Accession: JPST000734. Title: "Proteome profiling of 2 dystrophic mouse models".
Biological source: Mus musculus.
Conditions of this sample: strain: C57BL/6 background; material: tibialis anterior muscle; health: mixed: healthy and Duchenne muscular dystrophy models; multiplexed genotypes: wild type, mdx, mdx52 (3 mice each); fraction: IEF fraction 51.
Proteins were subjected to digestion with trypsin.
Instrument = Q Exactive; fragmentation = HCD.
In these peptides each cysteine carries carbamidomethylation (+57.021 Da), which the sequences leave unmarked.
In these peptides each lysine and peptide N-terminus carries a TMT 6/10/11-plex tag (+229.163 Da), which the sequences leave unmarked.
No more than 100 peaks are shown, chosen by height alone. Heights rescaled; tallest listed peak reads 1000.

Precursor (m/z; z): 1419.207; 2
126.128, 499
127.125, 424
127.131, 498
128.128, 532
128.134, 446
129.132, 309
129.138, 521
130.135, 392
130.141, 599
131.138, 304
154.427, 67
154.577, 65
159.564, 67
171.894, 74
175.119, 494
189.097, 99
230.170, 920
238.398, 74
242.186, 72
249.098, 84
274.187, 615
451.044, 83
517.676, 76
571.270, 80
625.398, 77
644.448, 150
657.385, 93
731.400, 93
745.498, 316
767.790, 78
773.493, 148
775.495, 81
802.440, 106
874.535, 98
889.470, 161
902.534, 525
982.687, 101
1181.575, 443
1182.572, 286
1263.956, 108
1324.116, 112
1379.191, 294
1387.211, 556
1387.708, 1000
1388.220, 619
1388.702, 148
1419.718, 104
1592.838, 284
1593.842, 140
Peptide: GKEEM(+15.99)LNQHDYESASLQEVR
Confidence in the match: 90%
Elemental formula: C114[13C]8H195N31[15N]2O42S | Calculated monoisotopic mass: 2836.4067 Da | Share of listed intensity explained: 85% | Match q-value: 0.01 | Order not fixed by the main ion series: G1-K2, M5-D10, Y11-E12, S15-E18
Assigned peaks:
reporter ion 126.128
reporter ion 127.125
reporter ion 127.131
reporter ion 128.128
reporter ion 128.134
reporter ion 129.132
reporter ion 129.138
reporter ion 130.135
reporter ion 130.141
reporter ion 131.138
y1 175.119
intact tag 230.170
y2 274.187
b2 644.448
y6 731.400
a3 745.498
b3 773.493
y7 802.440
a4 874.535
y8 889.470
b4 902.534
y10 1181.575
y10 13C 1182.572
precursor-CH4SO++ 1387.211
precursor-CH4SO++ 13C 1387.708
precursor-CH4SO++ 13C2 1388.220
b10-CH4SO 1592.838
b10-CH4SO 13C 1593.842